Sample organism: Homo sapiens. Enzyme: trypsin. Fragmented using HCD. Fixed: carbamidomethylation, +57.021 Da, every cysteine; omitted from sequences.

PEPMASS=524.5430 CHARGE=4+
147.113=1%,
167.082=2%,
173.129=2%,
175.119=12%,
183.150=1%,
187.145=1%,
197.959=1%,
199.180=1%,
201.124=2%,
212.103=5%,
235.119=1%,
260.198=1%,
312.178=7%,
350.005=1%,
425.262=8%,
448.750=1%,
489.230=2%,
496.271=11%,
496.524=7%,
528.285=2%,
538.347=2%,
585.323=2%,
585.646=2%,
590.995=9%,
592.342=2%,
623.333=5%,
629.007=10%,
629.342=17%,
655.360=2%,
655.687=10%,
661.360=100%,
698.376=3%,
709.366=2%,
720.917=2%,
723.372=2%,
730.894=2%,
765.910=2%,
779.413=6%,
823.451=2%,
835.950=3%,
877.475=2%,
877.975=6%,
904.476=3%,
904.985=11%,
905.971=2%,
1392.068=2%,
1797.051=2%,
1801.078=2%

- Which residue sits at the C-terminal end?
  Arginine, R.

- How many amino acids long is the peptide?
  The peptide has 16 residues.

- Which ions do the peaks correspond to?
  175.119 -> y1, 183.150 -> a2, 212.103 -> PN internal, 312.178 -> y2, 425.262 -> y3, 496.271 -> y15⁴⁺, 496.524 -> y15⁴⁺ 13C, 538.347 -> y4, 590.995 -> y13³⁺, 629.007 -> y14³⁺, 629.342 -> y14³⁺ 13C, 661.360 -> y15³⁺, 698.376 -> y5, 779.413 -> b12²⁺, 835.950 -> b13²⁺, 877.475 -> y13-NH3²⁺

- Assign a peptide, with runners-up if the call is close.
  IPNPRFQRLFQCLLHR [0.99]